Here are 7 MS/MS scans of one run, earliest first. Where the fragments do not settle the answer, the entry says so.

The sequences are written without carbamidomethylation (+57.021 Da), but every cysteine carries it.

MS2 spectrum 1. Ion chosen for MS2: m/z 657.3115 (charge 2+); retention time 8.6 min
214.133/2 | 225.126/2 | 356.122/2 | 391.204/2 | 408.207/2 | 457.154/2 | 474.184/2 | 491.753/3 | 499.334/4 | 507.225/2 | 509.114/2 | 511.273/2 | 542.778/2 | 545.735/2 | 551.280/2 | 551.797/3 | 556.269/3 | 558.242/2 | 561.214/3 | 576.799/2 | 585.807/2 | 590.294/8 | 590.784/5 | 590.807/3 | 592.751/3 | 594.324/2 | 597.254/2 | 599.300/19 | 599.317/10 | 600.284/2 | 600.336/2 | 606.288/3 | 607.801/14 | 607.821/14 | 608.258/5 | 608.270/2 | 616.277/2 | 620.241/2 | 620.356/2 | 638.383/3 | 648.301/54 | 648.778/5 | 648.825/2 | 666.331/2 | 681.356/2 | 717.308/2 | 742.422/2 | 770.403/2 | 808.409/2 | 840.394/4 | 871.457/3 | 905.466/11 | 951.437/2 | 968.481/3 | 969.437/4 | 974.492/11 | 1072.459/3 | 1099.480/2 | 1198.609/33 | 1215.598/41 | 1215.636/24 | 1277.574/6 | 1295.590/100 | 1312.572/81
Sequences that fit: {"DFKDAAPS(+79.97)ALAK": "fairly confident, 90%"}
Modifications: phosphorylation on S8 | Intensity explained: 17% | Measured neutral mass: 1312.608 Da | Residues whose order the peaks leave open: F2-K3, P7-K12
Peak identities:
214.133/2 unassigned | 225.126/2 unassigned | 356.122/2 unassigned | 391.204/2 b_3 | 408.207/2 unassigned | 457.154/2 unassigned | 474.184/2 unassigned | 491.753/3 unassigned | 499.334/4 unassigned | 507.225/2 unassigned | 509.114/2 unassigned | 511.273/2 unassigned | 542.778/2 unassigned | 545.735/2 unassigned | 551.280/2 unassigned | 551.797/3 unassigned | 556.269/3 unassigned | 558.242/2 unassigned | 561.214/3 unassigned | 576.799/2 unassigned | 585.807/2 unassigned | 590.294/8 unassigned | 590.784/5 unassigned | 590.807/3 y_11-H2O 2+ | 592.751/3 unassigned | 594.324/2 unassigned | 597.254/2 unassigned | 599.300/19 unassigned | 599.317/10 unassigned | 600.284/2 unassigned | 600.336/2 unassigned | 606.288/3 unassigned | 607.801/14 unassigned | 607.821/14 unassigned | 608.258/5 unassigned | 608.270/2 unassigned | 616.277/2 unassigned | 620.241/2 unassigned | 620.356/2 unassigned | 638.383/3 unassigned | 648.301/54 b_6 | 648.778/5 unassigned | 648.825/2 unassigned | 666.331/2 y_6 | 681.356/2 unassigned | 717.308/2 unassigned | 742.422/2 unassigned | 770.403/2 unassigned | 808.409/2 y_8 | 840.394/4 unassigned | 871.457/3 unassigned | 905.466/11 unassigned | 951.437/2 unassigned | 968.481/3 unassigned | 969.437/4 unassigned | 974.492/11 unassigned | 1072.459/3 unassigned | 1099.480/2 unassigned | 1198.609/33 y_11 | 1215.598/41 unassigned | 1215.636/24 unassigned | 1277.574/6 unassigned | 1295.590/100 unassigned | 1312.572/81 unassigned

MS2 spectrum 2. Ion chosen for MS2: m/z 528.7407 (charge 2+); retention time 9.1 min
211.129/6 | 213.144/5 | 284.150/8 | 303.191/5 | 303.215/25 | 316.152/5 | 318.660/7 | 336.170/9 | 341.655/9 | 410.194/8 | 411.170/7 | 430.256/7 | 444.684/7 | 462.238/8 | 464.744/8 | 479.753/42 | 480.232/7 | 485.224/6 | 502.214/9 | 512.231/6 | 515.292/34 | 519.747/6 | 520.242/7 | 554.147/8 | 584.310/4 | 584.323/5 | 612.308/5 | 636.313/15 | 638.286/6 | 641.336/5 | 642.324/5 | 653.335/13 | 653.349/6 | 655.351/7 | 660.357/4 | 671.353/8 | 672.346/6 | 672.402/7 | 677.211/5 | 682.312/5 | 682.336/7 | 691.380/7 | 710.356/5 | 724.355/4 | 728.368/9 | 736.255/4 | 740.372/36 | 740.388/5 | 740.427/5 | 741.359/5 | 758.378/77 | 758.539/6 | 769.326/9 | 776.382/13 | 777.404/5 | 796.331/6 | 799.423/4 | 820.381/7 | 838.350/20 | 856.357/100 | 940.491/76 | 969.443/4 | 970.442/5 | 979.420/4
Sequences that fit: {"SLSSS(+79.97)PDKR": "fairly confident, 95%"}
Modifications: phosphorylation on S5 | Intensity explained: 45% | Measured neutral mass: 1055.467 Da | Residues whose order the peaks leave open: P6-D7, K8-R9
Peak identities:
211.129/6 unassigned | 213.144/5 unassigned | 284.150/8 unassigned | 303.191/5 unassigned | 303.215/25 y_2 | 316.152/5 unassigned | 318.660/7 unassigned | 336.170/9 unassigned | 341.655/9 y_5 2+ | 410.194/8 unassigned | 411.170/7 unassigned | 430.256/7 unassigned | 444.684/7 unassigned | 462.238/8 unassigned | 464.744/8 unassigned | 479.753/42 parent-H3PO4 2+ | 480.232/7 unassigned | 485.224/6 y_8 2+ | 502.214/9 unassigned | 512.231/6 unassigned | 515.292/34 y_4 | 519.747/6 unassigned | 520.242/7 unassigned | 554.147/8 unassigned | 584.310/4 y_5-H3PO4 | 584.323/5 unassigned | 612.308/5 unassigned | 636.313/15 unassigned | 638.286/6 unassigned | 641.336/5 unassigned | 642.324/5 unassigned | 653.335/13 unassigned | 653.349/6 unassigned | 655.351/7 unassigned | 660.357/4 unassigned | 671.353/8 y_6-H3PO4 | 672.346/6 unassigned | 672.402/7 unassigned | 677.211/5 unassigned | 682.312/5 unassigned | 682.336/7 unassigned | 691.380/7 unassigned | 710.356/5 unassigned | 724.355/4 unassigned | 728.368/9 unassigned | 736.255/4 b_7-H2O | 740.372/36 unassigned | 740.388/5 unassigned | 740.427/5 unassigned | 741.359/5 unassigned | 758.378/77 y_7-H3PO4 | 758.539/6 unassigned | 769.326/9 y_6 | 776.382/13 unassigned | 777.404/5 unassigned | 796.331/6 unassigned | 799.423/4 unassigned | 820.381/7 unassigned | 838.350/20 y_7-H2O | 856.357/100 y_7 | 940.491/76 unassigned | 969.443/4 y_8 | 970.442/5 y_8 isotope | 979.420/4 unassigned

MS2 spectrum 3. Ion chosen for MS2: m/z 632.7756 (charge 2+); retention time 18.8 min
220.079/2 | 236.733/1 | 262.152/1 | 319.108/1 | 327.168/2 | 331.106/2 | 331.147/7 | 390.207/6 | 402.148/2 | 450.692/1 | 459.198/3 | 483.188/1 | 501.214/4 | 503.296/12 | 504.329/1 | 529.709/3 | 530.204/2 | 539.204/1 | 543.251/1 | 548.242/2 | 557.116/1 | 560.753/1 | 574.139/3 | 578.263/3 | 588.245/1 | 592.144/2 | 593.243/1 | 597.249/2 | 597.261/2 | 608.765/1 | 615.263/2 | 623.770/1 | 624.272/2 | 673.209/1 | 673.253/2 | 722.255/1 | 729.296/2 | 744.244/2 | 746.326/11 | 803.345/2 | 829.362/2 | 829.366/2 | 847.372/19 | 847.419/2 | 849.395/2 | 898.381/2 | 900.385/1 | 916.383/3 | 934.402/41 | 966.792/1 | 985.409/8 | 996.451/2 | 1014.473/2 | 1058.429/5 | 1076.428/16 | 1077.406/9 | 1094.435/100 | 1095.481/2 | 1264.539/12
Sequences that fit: {"AVCSTY(+79.97)LQSR": "confident, 99%"}
Modifications: phosphorylation on Y6 | Intensity explained: 78% | Measured neutral mass: 1263.537 Da | Residues whose order the peaks leave open: S9-R10
Peak identities:
220.079/2 unassigned | 236.733/1 unassigned | 262.152/1 y_2 | 319.108/1 unassigned | 327.168/2 unassigned | 331.106/2 unassigned | 331.147/7 b_3 | 390.207/6 y_3 | 402.148/2 unassigned | 450.692/1 unassigned | 459.198/3 y_7-NH3 2+ | 483.188/1 unassigned | 501.214/4 b_5-H2O | 503.296/12 y_4 | 504.329/1 unassigned | 529.709/3 unassigned | 530.204/2 unassigned | 539.204/1 y_8-NH3 2+ | 543.251/1 unassigned | 548.242/2 unassigned | 557.116/1 unassigned | 560.753/1 unassigned | 574.139/3 unassigned | 578.263/3 unassigned | 588.245/1 y_9-H2O 2+ | 592.144/2 CSTY(+79.97) internal | 593.243/1 unassigned | 597.249/2 y_9 2+ | 597.261/2 unassigned | 608.765/1 unassigned | 615.263/2 unassigned | 623.770/1 parent-H2O 2+ | 624.272/2 unassigned | 673.209/1 unassigned | 673.253/2 unassigned | 722.255/1 unassigned | 729.296/2 y_5-NH3 | 744.244/2 b_6-H2O | 746.326/11 y_5 | 803.345/2 unassigned | 829.362/2 y_6-H2O | 829.366/2 unassigned | 847.372/19 y_6 | 847.419/2 unassigned | 849.395/2 unassigned | 898.381/2 unassigned | 900.385/1 unassigned | 916.383/3 y_7-H2O | 934.402/41 y_7 | 966.792/1 unassigned | 985.409/8 unassigned | 996.451/2 unassigned | 1014.473/2 unassigned | 1058.429/5 unassigned | 1076.428/16 y_8-H2O | 1077.406/9 y_8-NH3 | 1094.435/100 y_8 | 1095.481/2 unassigned | 1264.539/12 parent

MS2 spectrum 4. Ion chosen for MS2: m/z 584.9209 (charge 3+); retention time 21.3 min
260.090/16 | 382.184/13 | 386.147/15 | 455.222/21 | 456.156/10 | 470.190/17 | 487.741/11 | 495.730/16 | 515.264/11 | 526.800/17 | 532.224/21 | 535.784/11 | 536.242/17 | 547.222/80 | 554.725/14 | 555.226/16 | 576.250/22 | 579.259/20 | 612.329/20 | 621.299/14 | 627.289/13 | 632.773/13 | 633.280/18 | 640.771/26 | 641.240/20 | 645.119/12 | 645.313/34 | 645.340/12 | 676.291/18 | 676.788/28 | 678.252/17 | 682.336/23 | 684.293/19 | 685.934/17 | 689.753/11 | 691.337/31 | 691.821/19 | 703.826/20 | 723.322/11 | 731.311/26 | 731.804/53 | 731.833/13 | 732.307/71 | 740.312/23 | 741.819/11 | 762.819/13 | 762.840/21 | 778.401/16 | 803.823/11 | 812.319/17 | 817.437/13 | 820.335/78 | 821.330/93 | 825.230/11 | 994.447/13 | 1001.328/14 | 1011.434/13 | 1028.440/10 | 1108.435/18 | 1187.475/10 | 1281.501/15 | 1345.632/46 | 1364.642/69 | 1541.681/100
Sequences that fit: {"LCQSRPYET(+79.97)IT(+79.97)PK": "tentative, 55%", "LCQSRPY(+79.97)ETIT(+79.97)PK": "doubtful, 35%", "LCQSRPY(+79.97)ET(+79.97)ITPK": "doubtful, 10%"}
Measured neutral mass: 1751.741 Da
Peak identities, taking the likeliest candidate:
260.090/16 unassigned | 382.184/13 unassigned | 386.147/15 unassigned | 455.222/21 unassigned | 456.156/10 unassigned | 470.190/17 unassigned | 487.741/11 unassigned | 495.730/16 unassigned | 515.264/11 unassigned | 526.800/17 unassigned | 532.224/21 unassigned | 535.784/11 unassigned | 536.242/17 unassigned | 547.222/80 y_12 3+ | 554.725/14 y_8 2+ | 555.226/16 y_8 2+ isotope | 576.250/22 unassigned | 579.259/20 unassigned | 612.329/20 unassigned | 621.299/14 y_5-H3PO4 | 627.289/13 unassigned | 632.773/13 y_9 2+ | 633.280/18 y_9 2+ isotope | 640.771/26 unassigned | 641.240/20 unassigned | 645.119/12 unassigned | 645.313/34 b_5 | 645.340/12 unassigned | 676.291/18 y_10 2+ | 676.788/28 y_10 2+ isotope | 678.252/17 unassigned | 682.336/23 unassigned | 684.293/19 unassigned | 685.934/17 unassigned | 689.753/11 unassigned | 691.337/31 y_11-H3PO4 2+ | 691.821/19 unassigned | 703.826/20 unassigned | 723.322/11 unassigned | 731.311/26 y_11-H2O 2+ | 731.804/53 y_11-NH3 2+ | 731.833/13 unassigned | 732.307/71 y_11-NH3 2+ isotope | 740.312/23 y_11 2+ | 741.819/11 unassigned | 762.819/13 unassigned | 762.840/21 unassigned | 778.401/16 unassigned | 803.823/11 b_12 2+ | 812.319/17 unassigned | 817.437/13 unassigned | 820.335/78 y_12 2+ | 821.330/93 unassigned | 825.230/11 unassigned | 994.447/13 unassigned | 1001.328/14 unassigned | 1011.434/13 unassigned | 1028.440/10 unassigned | 1108.435/18 y_8 | 1187.475/10 unassigned | 1281.501/15 unassigned | 1345.632/46 unassigned | 1364.642/69 unassigned | 1541.681/100 y_12-H3PO4

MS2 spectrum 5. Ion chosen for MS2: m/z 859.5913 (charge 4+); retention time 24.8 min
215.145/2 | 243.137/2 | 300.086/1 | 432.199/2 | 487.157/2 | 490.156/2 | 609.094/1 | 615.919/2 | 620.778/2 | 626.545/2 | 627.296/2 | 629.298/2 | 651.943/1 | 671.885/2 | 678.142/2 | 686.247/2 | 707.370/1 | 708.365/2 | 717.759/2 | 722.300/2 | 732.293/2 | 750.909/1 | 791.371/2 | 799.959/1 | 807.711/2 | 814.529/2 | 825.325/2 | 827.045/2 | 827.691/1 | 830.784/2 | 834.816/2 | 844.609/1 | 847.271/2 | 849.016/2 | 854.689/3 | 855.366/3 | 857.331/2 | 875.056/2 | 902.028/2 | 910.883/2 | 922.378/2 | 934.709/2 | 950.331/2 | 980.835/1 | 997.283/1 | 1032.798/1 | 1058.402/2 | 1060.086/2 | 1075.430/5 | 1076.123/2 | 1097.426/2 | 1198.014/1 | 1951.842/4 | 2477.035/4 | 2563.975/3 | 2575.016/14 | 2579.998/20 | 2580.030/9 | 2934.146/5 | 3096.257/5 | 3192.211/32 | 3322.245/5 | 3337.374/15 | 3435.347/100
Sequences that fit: none found
Measured neutral mass: 3434.336 Da

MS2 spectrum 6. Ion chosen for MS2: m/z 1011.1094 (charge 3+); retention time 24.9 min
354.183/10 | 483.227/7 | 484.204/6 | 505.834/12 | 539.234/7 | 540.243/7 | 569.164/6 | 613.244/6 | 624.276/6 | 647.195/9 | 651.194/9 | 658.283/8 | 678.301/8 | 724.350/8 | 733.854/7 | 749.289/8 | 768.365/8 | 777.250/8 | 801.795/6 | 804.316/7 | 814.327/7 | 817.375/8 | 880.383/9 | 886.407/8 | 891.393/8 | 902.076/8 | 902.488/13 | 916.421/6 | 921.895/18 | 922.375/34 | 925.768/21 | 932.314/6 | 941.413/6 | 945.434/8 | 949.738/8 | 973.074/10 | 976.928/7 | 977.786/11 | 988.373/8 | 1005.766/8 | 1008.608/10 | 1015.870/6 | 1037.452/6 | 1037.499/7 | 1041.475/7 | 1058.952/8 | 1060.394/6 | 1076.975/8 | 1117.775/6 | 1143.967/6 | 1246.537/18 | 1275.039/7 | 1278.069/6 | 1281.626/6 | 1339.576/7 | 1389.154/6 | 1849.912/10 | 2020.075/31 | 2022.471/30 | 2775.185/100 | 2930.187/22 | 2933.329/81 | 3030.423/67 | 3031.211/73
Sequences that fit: {"GGAAPEGPNEAEVTS(+79.97)GKPEQEVPDAEEEK": "tentative, 40%", "GGAAPEGPNEAEVT(+79.97)SGKPEQEVPDAEEEK": "doubtful, 15%"}
Measured neutral mass: 3030.306 Da
Peak identities, taking the likeliest candidate:
354.183/10 b_5 | 483.227/7 b_6 | 484.204/6 unassigned | 505.834/12 unassigned | 539.234/7 unassigned | 540.243/7 b_7 | 569.164/6 unassigned | 613.244/6 unassigned | 624.276/6 unassigned | 647.195/9 unassigned | 651.194/9 unassigned | 658.283/8 unassigned | 678.301/8 unassigned | 724.350/8 unassigned | 733.854/7 unassigned | 749.289/8 unassigned | 768.365/8 unassigned | 777.250/8 unassigned | 801.795/6 unassigned | 804.316/7 unassigned | 814.327/7 unassigned | 817.375/8 unassigned | 880.383/9 b_10 | 886.407/8 unassigned | 891.393/8 unassigned | 902.076/8 unassigned | 902.488/13 unassigned | 916.421/6 y_8 | 921.895/18 unassigned | 922.375/34 unassigned | 925.768/21 unassigned | 932.314/6 unassigned | 941.413/6 unassigned | 945.434/8 unassigned | 949.738/8 unassigned | 973.074/10 unassigned | 976.928/7 unassigned | 977.786/11 unassigned | 988.373/8 unassigned | 1005.766/8 unassigned | 1008.608/10 unassigned | 1015.870/6 unassigned | 1037.452/6 unassigned | 1037.499/7 unassigned | 1041.475/7 unassigned | 1058.952/8 unassigned | 1060.394/6 unassigned | 1076.975/8 unassigned | 1117.775/6 unassigned | 1143.967/6 unassigned | 1246.537/18 y_22 2+ | 1275.039/7 y_23 2+ | 1278.069/6 unassigned | 1281.626/6 unassigned | 1339.576/7 y_24 2+ | 1389.154/6 unassigned | 1849.912/10 unassigned | 2020.075/31 unassigned | 2022.471/30 unassigned | 2775.185/100 y_25 | 2930.187/22 unassigned | 2933.329/81 unassigned | 3030.423/67 unassigned | 3031.211/73 unassigned

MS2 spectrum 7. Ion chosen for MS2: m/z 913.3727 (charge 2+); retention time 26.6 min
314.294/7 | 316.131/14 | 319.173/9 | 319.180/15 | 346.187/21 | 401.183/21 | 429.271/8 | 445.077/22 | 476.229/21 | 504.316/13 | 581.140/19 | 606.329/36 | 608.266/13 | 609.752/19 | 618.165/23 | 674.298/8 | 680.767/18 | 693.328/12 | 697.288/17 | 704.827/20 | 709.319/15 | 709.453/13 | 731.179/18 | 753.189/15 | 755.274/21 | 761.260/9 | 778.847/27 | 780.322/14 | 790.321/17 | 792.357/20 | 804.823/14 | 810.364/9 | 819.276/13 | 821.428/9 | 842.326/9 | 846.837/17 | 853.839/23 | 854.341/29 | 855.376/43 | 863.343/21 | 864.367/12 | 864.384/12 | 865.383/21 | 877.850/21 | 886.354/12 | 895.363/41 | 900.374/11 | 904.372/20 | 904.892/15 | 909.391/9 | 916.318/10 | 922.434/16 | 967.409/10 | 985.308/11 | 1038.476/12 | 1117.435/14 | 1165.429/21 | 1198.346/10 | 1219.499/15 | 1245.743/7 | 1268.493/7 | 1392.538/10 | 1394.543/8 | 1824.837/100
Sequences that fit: {"AAGFSSSTTSTS(+79.97)WEGNR": "tentative, 55%", "AAGFSSSTTST(+79.97)SWEGNR": "doubtful, 25%", "AAGFSSSTTS(+79.97)TSWEGNR": "doubtful, 15%"}
Measured neutral mass: 1824.731 Da
Peak identities, taking the likeliest candidate:
314.294/7 unassigned | 316.131/14 unassigned | 319.173/9 unassigned | 319.180/15 unassigned | 346.187/21 y_3 | 401.183/21 unassigned | 429.271/8 unassigned | 445.077/22 unassigned | 476.229/21 unassigned | 504.316/13 unassigned | 581.140/19 unassigned | 606.329/36 unassigned | 608.266/13 b_7 | 609.752/19 y_10 2+ | 618.165/23 unassigned | 674.298/8 unassigned | 680.767/18 unassigned | 693.328/12 unassigned | 697.288/17 unassigned | 704.827/20 unassigned | 709.319/15 b_8 | 709.453/13 unassigned | 731.179/18 unassigned | 753.189/15 unassigned | 755.274/21 unassigned | 761.260/9 unassigned | 778.847/27 unassigned | 780.322/14 unassigned | 790.321/17 unassigned | 792.357/20 b_9-H2O | 804.823/14 y_14-H2O 2+ | 810.364/9 b_9 | 819.276/13 unassigned | 821.428/9 unassigned | 842.326/9 y_15 2+ | 846.837/17 unassigned | 853.839/23 unassigned | 854.341/29 unassigned | 855.376/43 unassigned | 863.343/21 unassigned | 864.367/12 unassigned | 864.384/12 parent-H3PO4 2+ | 865.383/21 unassigned | 877.850/21 y_16 2+ | 886.354/12 unassigned | 895.363/41 unassigned | 900.374/11 unassigned | 904.372/20 parent-H2O 2+ | 904.892/15 unassigned | 909.391/9 unassigned | 916.318/10 unassigned | 922.434/16 unassigned | 967.409/10 unassigned | 985.308/11 unassigned | 1038.476/12 unassigned | 1117.435/14 y_9 | 1165.429/21 b_12 | 1198.346/10 unassigned | 1219.499/15 unassigned | 1245.743/7 unassigned | 1268.493/7 unassigned | 1392.538/10 y_12 | 1394.543/8 unassigned | 1824.837/100 unassigned

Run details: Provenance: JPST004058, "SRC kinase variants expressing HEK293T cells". The sample was obtained from Homo sapiens. Recorded for this sample: strain: HEK293T; material: cell lysate; extract: TiO2 phosphopeptide enrichment. The digestion used trypsin.